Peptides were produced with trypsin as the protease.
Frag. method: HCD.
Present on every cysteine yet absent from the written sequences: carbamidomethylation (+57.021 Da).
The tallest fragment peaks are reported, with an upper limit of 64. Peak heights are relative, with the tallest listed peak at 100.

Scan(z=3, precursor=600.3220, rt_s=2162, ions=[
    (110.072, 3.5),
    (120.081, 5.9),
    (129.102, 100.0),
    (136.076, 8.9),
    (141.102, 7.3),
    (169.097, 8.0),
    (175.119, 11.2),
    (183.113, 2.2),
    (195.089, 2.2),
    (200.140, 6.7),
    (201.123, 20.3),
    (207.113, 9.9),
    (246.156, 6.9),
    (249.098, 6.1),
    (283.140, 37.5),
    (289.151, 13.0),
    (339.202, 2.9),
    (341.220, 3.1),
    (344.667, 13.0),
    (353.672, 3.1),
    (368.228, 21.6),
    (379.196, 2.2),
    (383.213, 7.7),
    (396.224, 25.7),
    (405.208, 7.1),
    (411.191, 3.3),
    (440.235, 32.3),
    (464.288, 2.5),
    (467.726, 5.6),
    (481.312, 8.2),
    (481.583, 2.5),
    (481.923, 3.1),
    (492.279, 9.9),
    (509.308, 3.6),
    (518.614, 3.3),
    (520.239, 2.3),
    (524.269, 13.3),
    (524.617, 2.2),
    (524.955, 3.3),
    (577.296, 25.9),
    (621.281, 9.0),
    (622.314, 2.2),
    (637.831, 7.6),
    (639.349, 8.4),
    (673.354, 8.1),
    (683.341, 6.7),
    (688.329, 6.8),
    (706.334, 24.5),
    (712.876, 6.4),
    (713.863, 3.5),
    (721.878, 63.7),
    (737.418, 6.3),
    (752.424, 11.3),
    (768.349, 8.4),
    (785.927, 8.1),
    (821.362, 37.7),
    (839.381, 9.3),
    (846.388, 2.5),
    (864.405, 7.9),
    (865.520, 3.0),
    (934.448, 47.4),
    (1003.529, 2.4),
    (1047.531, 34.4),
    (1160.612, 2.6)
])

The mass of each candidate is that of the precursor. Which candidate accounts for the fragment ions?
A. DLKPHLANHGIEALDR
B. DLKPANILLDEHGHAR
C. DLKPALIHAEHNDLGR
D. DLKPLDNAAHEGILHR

DLKPANILLDEHGHAR, choice B.

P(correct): 0.99
Peak labels: 721.878: y13^2+, 934.448: y8, 821.362: y7, 283.140: internal PAN, 1047.531: y9, 440.235: y4, 577.296: y5, 396.224: internal PANI, 706.334: y6, 201.123: a2, 524.269: y9^2+, 289.151: y5^2+, 344.667: y6-H2O^2+, 752.424: b7, 175.119: y1, 639.349: b6, 785.927: y14^2+, 673.354: y12^2+, 169.097: internal PA, 383.213: y3, 637.831: y11^2+, 141.102: internal PA-CO, 246.156: y2, 688.329: y6-H2O, 712.876: y13-H2O^2+, 467.726: y8^2+, 509.308: internal PANIL, 110.072: imm H, 411.191: y7^2+, 353.672: y6^2+, 341.220: internal NIL, 865.520: b8, 339.202: b3-H2O, 1160.612: y10, 622.314: b6-NH3, 195.089: internal HG